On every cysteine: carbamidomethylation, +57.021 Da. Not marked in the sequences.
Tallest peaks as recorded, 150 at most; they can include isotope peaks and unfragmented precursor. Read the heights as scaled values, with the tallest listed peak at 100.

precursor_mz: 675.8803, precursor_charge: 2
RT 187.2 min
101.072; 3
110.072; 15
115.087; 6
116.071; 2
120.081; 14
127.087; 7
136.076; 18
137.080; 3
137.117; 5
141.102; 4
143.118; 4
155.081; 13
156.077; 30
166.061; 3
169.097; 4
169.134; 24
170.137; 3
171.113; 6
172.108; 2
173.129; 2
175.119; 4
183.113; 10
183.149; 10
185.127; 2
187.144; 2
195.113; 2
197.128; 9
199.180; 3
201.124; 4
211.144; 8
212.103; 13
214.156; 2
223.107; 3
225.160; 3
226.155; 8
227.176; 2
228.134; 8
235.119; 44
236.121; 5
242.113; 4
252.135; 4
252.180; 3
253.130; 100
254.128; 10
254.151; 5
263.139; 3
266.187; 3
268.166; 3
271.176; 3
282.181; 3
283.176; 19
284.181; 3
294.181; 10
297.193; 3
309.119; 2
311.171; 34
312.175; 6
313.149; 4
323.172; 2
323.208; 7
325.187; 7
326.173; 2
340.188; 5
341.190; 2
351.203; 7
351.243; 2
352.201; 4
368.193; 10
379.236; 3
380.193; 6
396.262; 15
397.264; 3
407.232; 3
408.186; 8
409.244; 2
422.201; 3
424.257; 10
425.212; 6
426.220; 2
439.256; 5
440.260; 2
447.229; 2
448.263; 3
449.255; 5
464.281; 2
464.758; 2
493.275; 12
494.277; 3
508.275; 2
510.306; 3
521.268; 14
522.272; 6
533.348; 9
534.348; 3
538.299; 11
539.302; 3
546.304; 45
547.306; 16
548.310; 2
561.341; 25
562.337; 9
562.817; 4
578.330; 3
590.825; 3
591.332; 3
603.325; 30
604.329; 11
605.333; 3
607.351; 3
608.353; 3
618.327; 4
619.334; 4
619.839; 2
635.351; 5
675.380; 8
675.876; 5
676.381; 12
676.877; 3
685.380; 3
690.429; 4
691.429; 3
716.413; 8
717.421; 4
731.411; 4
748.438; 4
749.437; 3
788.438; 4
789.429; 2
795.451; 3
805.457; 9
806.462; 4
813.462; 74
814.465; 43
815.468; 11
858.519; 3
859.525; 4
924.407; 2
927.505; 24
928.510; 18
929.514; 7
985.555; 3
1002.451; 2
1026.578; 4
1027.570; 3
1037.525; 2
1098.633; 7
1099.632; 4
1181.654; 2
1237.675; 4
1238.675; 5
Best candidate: IGGPVNPLGPPVPH (0.99)
Mods: none | Theoretical neutral mass: 1349.7456 Da | Bond coverage: 13 of 13 | Protein match: Far upstream element-binding protein 1 (FUBP1, Q96AE4) | Taxon: Homo sapiens | Observed mass: 1349.746 Da | Order taken from the database: none
Peak assignments: 110.072 is imm H, 127.087 is int GP-CO, 143.118 is a2, 155.081 is int GP, 156.077 is y1, 169.134 is int PV-CO, 170.137 is int PV-CO iso1, 171.113 is b2, 183.149 is int PL-CO, 195.113 is int PP, 197.128 is int PV, 211.144 is int PL, 212.103 is int NP, 228.134 is b3, 235.119 is y2-H2O, 236.121 is y2-H2O iso1, 252.135 is int GPP, 253.130 is y2, 254.151 is int GPV, 268.166 is int PLG, 294.181 is int PPV, 297.193 is a4, 311.171 is int PVN, 312.175 is int PVN iso1, 325.187 is b4, 351.203 is int GPPV, 352.201 is y3, 368.193 is int GPVN, 396.262 is a5, 397.264 is a5 iso1, 407.232 is y8(2+), 424.257 is b5, 449.255 is y4, 510.306 is a6, 521.268 is b6-NH3, 522.272 is b6-NH3 iso1, 538.299 is b6, 539.302 is b6 iso1, 546.304 is y5, 547.306 is y5 iso1, 548.310 is y5 iso2, 561.341 is int PLGPPV, 578.330 is int PVNPLG, 590.825 is y12(2+), 591.332 is y12(2+) iso1, 603.325 is y6, 604.329 is y6 iso1, 605.333 is y6 iso2, 618.327 is b7-NH3, 635.351 is b7, 675.876 is precursor(2+), 716.413 is y7, 717.421 is y7 iso1, 731.411 is b8-NH3, 748.438 is b8, 749.437 is b8 iso1, 788.438 is b9-NH3, 805.457 is b9, 806.462 is b9 iso1, 813.462 is y8, 814.465 is y8 iso1, 815.468 is y8 iso2, 927.505 is y9, 928.510 is y9 iso1, 929.514 is y9 iso2, 1026.578 is y10, 1098.633 is b12, 1099.632 is b12 iso1, 1237.675 is y13, 1238.675 is y13 iso1

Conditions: Sample origin: Homo sapiens. The sample: material: formalin-fixed paraffin-embedded tumor tissue; clinical group: diffuse large B-cell lymphoma; mixed: patient tumor and super-SILAC cell line standard; extract: tryptic peptides, strong anion exchange fractionation. Fragmentation method: HCD.